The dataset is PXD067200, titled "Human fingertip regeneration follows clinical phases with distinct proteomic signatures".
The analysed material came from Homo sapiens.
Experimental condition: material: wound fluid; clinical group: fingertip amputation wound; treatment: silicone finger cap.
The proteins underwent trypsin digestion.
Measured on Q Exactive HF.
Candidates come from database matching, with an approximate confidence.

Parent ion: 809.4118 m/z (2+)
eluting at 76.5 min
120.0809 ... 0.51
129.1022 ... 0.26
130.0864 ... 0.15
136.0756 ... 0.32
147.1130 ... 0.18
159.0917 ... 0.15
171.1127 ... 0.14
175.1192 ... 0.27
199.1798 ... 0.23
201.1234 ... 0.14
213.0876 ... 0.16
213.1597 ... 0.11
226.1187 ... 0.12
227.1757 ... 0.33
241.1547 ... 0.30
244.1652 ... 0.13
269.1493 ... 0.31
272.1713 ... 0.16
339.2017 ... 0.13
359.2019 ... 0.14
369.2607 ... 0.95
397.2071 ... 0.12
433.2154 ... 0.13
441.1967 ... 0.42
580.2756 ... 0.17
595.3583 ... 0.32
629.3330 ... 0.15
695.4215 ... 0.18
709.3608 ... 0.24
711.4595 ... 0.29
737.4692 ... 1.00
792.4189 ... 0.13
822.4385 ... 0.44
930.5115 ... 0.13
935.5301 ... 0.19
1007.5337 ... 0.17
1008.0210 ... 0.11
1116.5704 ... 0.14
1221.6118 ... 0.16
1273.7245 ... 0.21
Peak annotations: imm. F = 120.0809, y7+ = 822.4385, b2+ = 269.1493, a2+ = 241.1547, y1-H2O+ = 129.1022, y1+ = 147.1130, y11+ = 1221.6118, y1-NH3+ = 130.0864, b3+ = 397.2071
Best hit: [Delta:H(2)C(2)]-LEQGENVFLQATDK - about even, 40%; or none of these - about even, 60%
Observed mass: 1616.809 Da